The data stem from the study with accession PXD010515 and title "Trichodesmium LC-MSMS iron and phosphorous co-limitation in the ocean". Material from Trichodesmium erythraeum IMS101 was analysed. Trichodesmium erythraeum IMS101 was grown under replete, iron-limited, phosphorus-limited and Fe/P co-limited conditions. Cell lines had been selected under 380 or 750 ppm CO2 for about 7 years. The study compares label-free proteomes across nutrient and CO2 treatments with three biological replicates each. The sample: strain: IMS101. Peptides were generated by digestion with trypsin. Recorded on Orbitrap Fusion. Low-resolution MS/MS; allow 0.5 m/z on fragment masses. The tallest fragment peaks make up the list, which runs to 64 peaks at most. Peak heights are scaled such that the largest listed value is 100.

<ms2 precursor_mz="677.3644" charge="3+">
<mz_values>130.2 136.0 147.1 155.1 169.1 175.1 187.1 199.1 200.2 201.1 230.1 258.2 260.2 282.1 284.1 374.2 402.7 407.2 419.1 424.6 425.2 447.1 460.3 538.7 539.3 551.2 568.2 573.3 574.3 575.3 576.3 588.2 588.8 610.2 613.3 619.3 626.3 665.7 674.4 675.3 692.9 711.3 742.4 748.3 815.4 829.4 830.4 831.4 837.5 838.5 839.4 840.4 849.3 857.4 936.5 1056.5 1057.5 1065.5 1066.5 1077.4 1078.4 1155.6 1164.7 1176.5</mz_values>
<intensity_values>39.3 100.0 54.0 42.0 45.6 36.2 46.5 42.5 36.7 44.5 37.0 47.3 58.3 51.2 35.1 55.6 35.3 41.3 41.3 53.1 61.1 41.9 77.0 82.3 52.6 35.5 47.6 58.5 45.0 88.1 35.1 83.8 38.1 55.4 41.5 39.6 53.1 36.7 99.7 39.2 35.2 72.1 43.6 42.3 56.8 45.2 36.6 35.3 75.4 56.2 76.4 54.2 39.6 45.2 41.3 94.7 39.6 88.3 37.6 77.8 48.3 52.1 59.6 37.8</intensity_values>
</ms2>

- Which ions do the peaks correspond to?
  y1 +K (147.1), y2 +L (260.2), y4 +SL (460.3), y5 +I (573.3), y6 +T (674.4), y7 +Y (837.5), y8 +V (936.5), y9 +E (1065.5), y10 +V (1164.7), b15^2+ (829.4), Imm-Y (136.0), y6 M+1 (675.3), y9 M+1 (1066.5)

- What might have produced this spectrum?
  QAVAEEHTVEVYTISLLK, 0.99

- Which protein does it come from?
  AMP-dependent synthetase and ligase (Tery_3181, Q10ZL8), residues 523 to 540.